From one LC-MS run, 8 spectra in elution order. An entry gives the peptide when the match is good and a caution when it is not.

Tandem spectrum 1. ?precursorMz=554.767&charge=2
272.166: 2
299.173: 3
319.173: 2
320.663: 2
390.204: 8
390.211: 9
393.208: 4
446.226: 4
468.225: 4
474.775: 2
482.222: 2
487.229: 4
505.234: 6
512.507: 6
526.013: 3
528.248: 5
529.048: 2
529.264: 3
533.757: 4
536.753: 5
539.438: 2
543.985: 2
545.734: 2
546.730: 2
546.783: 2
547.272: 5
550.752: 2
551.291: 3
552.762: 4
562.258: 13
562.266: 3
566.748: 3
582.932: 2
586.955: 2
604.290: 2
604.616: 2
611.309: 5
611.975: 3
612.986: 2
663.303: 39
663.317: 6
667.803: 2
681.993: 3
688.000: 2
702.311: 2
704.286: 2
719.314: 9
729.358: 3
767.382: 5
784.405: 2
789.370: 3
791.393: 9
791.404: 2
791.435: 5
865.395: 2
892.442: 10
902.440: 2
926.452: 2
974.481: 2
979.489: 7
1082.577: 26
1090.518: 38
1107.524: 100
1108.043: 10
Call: no confident match

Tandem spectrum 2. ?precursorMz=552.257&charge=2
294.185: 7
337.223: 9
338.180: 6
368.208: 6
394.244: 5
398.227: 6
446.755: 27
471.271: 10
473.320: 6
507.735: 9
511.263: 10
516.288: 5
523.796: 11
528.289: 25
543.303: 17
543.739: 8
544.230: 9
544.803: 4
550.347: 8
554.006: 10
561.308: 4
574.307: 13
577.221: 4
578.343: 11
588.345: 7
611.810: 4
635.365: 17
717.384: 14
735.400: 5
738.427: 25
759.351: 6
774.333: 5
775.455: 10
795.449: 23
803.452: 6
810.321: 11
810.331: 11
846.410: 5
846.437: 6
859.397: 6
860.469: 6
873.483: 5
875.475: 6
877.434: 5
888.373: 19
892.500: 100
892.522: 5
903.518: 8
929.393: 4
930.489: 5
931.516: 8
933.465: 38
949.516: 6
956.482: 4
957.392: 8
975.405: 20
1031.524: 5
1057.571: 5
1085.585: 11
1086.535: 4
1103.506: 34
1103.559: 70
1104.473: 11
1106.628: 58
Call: KSGGDYSDFK (75%)
Assignments:
294.185: y2+
774.333: y6+
888.373: y8+
975.405: y9+
810.331: b8+
957.392: b9+
543.739: parent-NH3++
1103.506: parent+

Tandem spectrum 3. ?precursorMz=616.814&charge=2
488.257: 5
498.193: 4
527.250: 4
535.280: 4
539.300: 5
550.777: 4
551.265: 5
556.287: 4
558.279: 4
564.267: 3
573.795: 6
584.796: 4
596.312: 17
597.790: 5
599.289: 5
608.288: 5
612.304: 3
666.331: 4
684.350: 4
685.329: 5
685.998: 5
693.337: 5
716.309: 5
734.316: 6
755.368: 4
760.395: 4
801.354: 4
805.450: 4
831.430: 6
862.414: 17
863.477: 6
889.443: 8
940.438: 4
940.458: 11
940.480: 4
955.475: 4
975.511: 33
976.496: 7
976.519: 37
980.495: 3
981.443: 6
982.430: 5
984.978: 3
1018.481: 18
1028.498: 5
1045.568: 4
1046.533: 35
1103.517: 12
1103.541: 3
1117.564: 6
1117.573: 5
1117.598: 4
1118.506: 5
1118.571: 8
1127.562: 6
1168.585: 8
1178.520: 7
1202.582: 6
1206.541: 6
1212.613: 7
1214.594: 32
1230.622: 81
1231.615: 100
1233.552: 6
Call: unassigned

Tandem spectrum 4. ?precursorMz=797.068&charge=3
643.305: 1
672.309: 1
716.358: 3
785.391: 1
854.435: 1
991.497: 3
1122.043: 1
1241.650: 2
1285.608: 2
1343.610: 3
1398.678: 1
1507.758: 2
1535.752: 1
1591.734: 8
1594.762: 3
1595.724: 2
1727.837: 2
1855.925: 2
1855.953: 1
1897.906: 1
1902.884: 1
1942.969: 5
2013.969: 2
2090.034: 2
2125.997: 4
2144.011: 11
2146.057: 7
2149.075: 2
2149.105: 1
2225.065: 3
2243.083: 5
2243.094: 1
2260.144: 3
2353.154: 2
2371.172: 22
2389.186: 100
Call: ELGFSKEEVEHLHHNEVEVK (99%)
Mods: none
Bonds covered: 12 of 19
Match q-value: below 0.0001
Order taken from the database: E7-E10, H14-E18
Assignments:
854.435: y7+
991.497: y8+
1241.650: y10+
1727.837: y14+
1855.925: y15+
1942.969: y16+
2090.034: y17+
716.358: y18+++
2260.144: y19+
1285.608: b11+
643.305: b11++
1535.752: b13+
2144.011: b18+
2243.083: b19+
1122.043: b19++
2243.094: y19-NH3+
2125.997: b18-H2O+
2225.065: b19-H2O+
1507.758: a13+
2389.186: parent+

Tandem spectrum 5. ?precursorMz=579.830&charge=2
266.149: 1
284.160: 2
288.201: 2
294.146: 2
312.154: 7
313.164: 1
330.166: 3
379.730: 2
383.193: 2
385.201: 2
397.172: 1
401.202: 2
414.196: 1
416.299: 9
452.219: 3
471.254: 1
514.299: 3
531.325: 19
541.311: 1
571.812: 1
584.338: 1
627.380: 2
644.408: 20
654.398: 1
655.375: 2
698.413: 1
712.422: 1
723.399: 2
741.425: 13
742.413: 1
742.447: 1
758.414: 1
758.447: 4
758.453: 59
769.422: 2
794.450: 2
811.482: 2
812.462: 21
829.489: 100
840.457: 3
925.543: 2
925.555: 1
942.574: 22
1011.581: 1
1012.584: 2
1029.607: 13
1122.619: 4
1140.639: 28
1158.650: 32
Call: unidentified

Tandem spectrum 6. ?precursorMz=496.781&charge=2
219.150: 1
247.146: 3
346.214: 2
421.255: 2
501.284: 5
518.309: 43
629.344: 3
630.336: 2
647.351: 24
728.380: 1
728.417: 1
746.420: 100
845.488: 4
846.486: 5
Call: FVIRSNEK (35%)
Assignments:
746.420: y6+
845.488: y7+
247.146: b2+
728.417: y6-H2O+
219.150: a2+

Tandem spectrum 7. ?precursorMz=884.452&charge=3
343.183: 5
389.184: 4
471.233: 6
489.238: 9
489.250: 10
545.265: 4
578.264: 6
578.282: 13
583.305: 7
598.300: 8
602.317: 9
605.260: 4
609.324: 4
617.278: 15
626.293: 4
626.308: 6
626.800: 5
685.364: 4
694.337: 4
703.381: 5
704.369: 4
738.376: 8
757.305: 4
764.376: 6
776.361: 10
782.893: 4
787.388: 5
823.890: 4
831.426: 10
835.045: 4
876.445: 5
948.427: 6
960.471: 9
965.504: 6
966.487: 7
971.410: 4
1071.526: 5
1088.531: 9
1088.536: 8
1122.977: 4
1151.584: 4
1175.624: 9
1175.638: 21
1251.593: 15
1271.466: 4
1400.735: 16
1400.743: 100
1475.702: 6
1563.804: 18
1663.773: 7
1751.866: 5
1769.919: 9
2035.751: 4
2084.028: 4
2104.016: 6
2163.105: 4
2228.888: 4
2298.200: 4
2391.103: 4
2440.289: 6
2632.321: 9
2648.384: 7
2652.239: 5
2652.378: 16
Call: EM(+15.99)VILTQEQYPQPINIEFLSDK (99%)
Mods: oxidation on M2
Bonds covered: 11 of 21
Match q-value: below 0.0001
Order taken from the database: E1-I4, P11-Q12, P13-I14, N15-I16, F18-K22
Assignments:
609.324: y5+
738.376: y6+
965.504: y8+
1175.624: y10+
1400.743: y12+
1563.804: y13+
2163.105: y18+
489.238: b4+
602.317: b5+
703.381: b6+
831.426: b7+
960.471: b8+
1088.531: b9+
1251.593: b10+
966.487: y16-NH3++
471.233: b4-H2O+
685.364: b6-H2O+
389.184: internal QYP

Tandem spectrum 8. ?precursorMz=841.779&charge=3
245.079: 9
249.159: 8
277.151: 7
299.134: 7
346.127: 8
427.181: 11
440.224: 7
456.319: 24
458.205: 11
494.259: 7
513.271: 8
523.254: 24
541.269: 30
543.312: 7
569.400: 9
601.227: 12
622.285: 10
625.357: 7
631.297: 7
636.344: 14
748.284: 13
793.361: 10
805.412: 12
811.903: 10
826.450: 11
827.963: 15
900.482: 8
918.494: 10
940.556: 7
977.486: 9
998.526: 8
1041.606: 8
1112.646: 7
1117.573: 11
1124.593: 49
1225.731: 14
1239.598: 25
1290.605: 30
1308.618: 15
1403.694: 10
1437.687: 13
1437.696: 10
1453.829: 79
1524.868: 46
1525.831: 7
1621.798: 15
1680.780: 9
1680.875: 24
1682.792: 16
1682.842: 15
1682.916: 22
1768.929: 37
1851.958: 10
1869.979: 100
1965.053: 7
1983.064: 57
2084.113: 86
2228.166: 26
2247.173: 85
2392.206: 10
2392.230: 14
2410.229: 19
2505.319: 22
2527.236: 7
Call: IYYTLTDEAPMLATHSFLPIVK (99%)
Mods: none
Bonds covered: 14 of 21
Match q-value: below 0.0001
Order taken from the database: D7-E8, P10-M11, H15-F17, P19-K22
Assignments:
456.319: y4+
569.400: y5+
940.556: y8+
1041.606: y9+
1112.646: y10+
1225.731: y11+
1453.829: y13+
1524.868: y14+
1768.929: y16+
1869.979: y17+
1983.064: y18+
2084.113: y19+
2247.173: y20+
2410.229: y21+
277.151: b2+
440.224: b3+
541.269: b4+
1851.958: y17-H2O+
1965.053: y18-H2O+
2392.230: y21-H2O+
523.254: b4-H2O+
636.344: b5-H2O+
249.159: a2+
513.271: a4+
245.079: internal DE
346.127: internal TDE

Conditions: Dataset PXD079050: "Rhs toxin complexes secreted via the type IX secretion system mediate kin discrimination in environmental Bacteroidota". The analysed material came from Chryseobacterium nematophagum. Sample conditions: material: culture supernatant (secreted proteins); time: overnight culture; extract: TCA precipitation. Proteins were digested with trypsin. MS/MS acquired on timsTOF HT.